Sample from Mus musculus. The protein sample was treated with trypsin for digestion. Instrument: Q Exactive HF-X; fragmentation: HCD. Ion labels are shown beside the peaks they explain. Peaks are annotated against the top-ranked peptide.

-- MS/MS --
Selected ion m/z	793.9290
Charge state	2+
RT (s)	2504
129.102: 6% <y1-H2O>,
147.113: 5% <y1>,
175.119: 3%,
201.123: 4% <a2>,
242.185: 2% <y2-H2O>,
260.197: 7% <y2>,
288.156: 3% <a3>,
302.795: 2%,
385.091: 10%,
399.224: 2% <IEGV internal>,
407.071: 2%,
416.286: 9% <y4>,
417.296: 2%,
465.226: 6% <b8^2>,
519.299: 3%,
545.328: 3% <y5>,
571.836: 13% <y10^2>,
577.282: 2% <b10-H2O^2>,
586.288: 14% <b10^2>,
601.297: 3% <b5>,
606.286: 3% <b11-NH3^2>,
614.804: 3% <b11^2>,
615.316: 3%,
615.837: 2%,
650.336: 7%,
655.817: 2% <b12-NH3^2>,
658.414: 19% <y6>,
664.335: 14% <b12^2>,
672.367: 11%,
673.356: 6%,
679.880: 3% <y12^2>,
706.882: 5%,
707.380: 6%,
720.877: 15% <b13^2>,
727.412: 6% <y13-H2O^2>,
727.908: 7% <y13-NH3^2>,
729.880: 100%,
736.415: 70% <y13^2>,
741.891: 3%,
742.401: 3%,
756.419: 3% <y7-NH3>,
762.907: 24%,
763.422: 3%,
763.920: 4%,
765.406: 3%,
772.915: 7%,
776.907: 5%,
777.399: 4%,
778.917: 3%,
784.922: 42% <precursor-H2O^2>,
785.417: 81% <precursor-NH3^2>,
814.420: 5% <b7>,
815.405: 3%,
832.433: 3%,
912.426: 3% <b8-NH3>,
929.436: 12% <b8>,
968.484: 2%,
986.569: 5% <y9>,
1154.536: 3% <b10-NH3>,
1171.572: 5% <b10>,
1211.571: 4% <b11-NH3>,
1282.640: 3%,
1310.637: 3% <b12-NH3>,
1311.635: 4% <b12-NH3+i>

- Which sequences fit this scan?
  DISERGRDIEGVIK (prob. 0.99)

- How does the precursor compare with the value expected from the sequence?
  The calculated m/z comes out at 793.9285, for an error of +0.7 ppm.